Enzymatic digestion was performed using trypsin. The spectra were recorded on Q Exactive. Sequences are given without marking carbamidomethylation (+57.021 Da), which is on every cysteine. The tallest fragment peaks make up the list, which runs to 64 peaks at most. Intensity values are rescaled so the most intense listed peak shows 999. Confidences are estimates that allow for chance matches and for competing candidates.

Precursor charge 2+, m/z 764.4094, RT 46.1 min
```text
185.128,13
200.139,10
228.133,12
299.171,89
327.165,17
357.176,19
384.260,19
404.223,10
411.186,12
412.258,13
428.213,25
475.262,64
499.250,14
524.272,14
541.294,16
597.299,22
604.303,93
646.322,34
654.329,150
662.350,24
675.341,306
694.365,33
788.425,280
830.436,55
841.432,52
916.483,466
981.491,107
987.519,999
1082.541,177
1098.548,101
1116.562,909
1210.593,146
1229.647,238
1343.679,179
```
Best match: IANLEAQLAEAQTR [99%]
Mods: none
Chemical formula: C64H110N20O23
Backbone bonds with an ion: 10 of 13
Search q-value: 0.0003
Precursor neutral mass: 1526.804 Da
Order taken from the database: I1-A2, Q12-R14
Annotation: 404.223 [y3 +QTR]; 475.262 [y4 +A]; 604.303 [y5 +E]; 675.341 [y6 +A]; 788.425 [y7 +L]; 916.483 [y8 +Q]; 987.519 [y9 +A]; 1116.562 [y10 +E]; 1229.647 [y11 +L]; 1343.679 [y12 +N]; 185.128 [b2 +IA]; 299.171 [b3 +N]; 412.258 [b4 +L]; 541.294 [b5 +E]; 1098.548 [y10-H2O]; 524.272 [b5-NH3]; 384.260 [a4]; 200.139 [internal NL-CO]; 228.133 [internal NL]; 357.176 [internal NLE]; 428.213 [internal ANLE]